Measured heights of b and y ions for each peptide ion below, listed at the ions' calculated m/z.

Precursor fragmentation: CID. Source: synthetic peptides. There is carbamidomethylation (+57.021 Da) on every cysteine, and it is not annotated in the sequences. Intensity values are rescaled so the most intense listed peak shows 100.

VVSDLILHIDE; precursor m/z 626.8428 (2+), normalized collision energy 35
199.144 14 b2
263.087 19 y2
286.176 6 b3
376.171 15 y3
401.203 6 b4
426.745 2 y7²⁺
439.261 19 b8²⁺
495.803 27 b9²⁺
513.230 40 y4
514.287 41 b5
527.774 14 y9²⁺
553.316 54 b10²⁺
577.309 7 y10²⁺
739.398 34 y6
740.455 36 b7
852.483 12 y7
877.514 39 b8
967.509 10 y8
990.598 52 b9
1054.542 100 y9
1105.625 41 b10
1153.610 2 y10

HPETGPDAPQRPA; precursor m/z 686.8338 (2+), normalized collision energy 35
235.119 33 b2
343.209 2 y3
364.162 2 b3
426.222 1 y8²⁺
454.733 1 y9²⁺
465.209 2 b4
505.257 2 y10²⁺
522.231 3 b5
568.320 16 y5
569.778 7 y11²⁺
593.784 6 b11²⁺
618.304 100 y12²⁺
619.283 21 b6
639.357 86 y6
642.310 6 b12²⁺
734.310 30 b7
754.384 2 y7
805.348 4 b8
851.437 6 y8
908.458 8 y9
1009.506 22 y10
1138.549 38 y11
1235.601 4 y12

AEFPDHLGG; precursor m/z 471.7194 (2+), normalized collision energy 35
201.087 53 b2
246.145 1 y3
298.145 2 y6²⁺
348.155 35 b3
349.151 6 b6²⁺
371.680 90 y7²⁺
383.204 2 y4
405.693 2 b7²⁺
434.203 7 b8²⁺
436.201 5 y8²⁺
445.208 2 b4
498.231 3 y5
595.283 100 y6
697.294 2 b6
742.352 98 y7
810.378 3 b7

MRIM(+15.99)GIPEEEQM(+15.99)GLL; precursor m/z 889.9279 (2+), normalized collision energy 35
401.233 1 b3
548.268 4 b4
577.301 3 y5
605.290 2 b5
706.344 2 y6
718.374 100 b6
739.328 13 b12²⁺
767.839 16 b13²⁺
815.427 15 b7
824.381 46 b14²⁺
835.387 4 y7
944.469 6 b8
1061.482 93 y9
1073.512 7 b9
1202.554 6 b10
1231.588 3 y11
1330.613 8 b11
1477.648 1 b12
1491.707 2 y13

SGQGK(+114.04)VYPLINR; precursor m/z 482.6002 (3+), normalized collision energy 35
273.119 2 b3
289.162 3 y2
306.695 82 y5²⁺
330.141 1 b4
336.177 4 b6²⁺
388.227 39 y6²⁺
402.246 18 y3
417.709 73 b7²⁺
437.761 2 y7²⁺
466.235 10 b8²⁺
515.330 13 y4
522.777 11 b9²⁺
558.830 1 y8²⁺
572.279 4 b5
579.319 2 b10²⁺
587.341 7 y9²⁺
612.383 100 y5
651.370 3 y10²⁺
671.347 18 b6
775.446 4 y6
834.410 26 b7

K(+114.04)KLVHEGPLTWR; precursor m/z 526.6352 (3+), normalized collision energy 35
175.119 7 y1
336.695 18 y5²⁺
361.198 76 y2
365.206 2 y6²⁺
371.240 6 b2
425.251 57 b6²⁺
429.727 4 y7²⁺
453.761 46 b7²⁺
462.246 32 y3
484.324 7 b3
498.257 43 y8²⁺
502.288 10 b8²⁺
547.791 4 y9²⁺
558.830 9 b9²⁺
575.330 9 y4
583.393 25 b4
604.333 9 y10²⁺
609.354 5 b10²⁺
668.380 33 y11²⁺
672.383 54 y5
702.393 10 b11²⁺
720.452 23 b5
729.404 100 y6
849.494 3 b6
858.447 49 y7
906.516 5 b7
995.506 3 y8

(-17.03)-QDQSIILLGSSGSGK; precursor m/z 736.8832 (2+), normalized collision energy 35
227.066 2 b2
291.166 6 y3
346.682 1 y8²⁺
348.188 8 y4
355.125 6 b3
403.224 1 y9²⁺
435.220 13 y5
442.157 6 b4
459.766 3 y10²⁺
516.308 2 y11²⁺
522.252 56 y6
555.241 26 b5
559.824 33 y12²⁺
579.273 100 y7
623.854 10 y13²⁺
668.325 42 b6
681.367 10 y14²⁺
692.357 34 y8
781.409 47 b7
805.441 43 y9
894.493 58 b8
918.525 39 y10
951.515 43 b9
1031.609 4 y11
1038.547 11 b10
1118.642 12 y12
1125.579 3 b11
1182.600 3 b12
1246.700 1 y13
1269.632 5 b13
1326.654 4 b14

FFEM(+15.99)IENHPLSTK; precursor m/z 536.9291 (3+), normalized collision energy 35
295.144 21 b2
335.193 2 y3
341.698 2 y6²⁺
398.719 11 y7²⁺
424.187 5 b3
448.277 1 y4
463.241 9 y8²⁺
519.783 23 y9²⁺
545.329 10 y5
571.222 3 b4
593.300 24 y10²⁺
637.797 2 b10²⁺
657.822 100 y11²⁺
681.313 1 b11²⁺
682.388 11 y6
684.306 14 b5
731.356 20 y12²⁺
731.837 27 b12²⁺
796.431 2 y7
813.349 3 b6
925.474 1 y8
927.392 1 b7